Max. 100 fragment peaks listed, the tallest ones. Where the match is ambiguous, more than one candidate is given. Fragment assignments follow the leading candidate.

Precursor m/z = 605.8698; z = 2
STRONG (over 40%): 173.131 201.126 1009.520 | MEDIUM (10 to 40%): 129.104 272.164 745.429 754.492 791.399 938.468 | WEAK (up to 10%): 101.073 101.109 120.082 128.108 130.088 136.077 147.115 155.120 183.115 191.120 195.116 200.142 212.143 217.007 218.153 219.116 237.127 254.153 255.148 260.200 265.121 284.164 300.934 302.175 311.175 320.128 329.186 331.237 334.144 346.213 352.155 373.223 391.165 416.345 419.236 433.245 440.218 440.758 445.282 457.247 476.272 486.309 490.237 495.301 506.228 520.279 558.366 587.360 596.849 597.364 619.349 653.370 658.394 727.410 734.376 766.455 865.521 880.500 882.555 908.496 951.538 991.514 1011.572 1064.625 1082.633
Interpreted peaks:
147.115: y1 +K
260.200: y2 +L
331.237: y3 +A
445.282: y4 +N
558.366: y5 +L
754.492: y7 +PV
882.555: y8 +Q
1082.633: y10 +AE
200.142: b2 +KA
329.186: b3 +E
457.247: b4 +Q
653.370: b6 +PV
766.455: b7 +L
880.500: b8 +N
440.758: b8 2+
951.538: b9 +A
476.272: b9 2+
1064.625: b10 +L
129.104: y1-H2O
130.088: y1-NH3
865.521: y8-NH3
183.115: b2-NH3
311.175: b3-H2O
440.218: b4-NH3
101.109: a1
101.073: imm Q
Possible peptides:
#1 KAEQPVLNALK (very likely)
Mods: none
Chemical formula: C54H95N15O16
Precursor error: +14.0 ppm
Intensity explained: 17%
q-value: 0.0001
Order taken from the database: P5-V6
Another precursor seems to contribute: TVAFGDVSSQAK (2+, m/z 605.32): b2 201.126, y2 218.153, b3 272.164, y3 346.213, b4 419.236, y4 433.245, y5 520.279, y6 619.349, y7 734.376, y8 791.399, y9 938.468

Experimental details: The sample: material: bacterial cells; medium: meat simulation medium; time: exponential growth phase. The enzyme used for digestion was trypsin. Instrument = Q Exactive HF-X; fragmentation = HCD.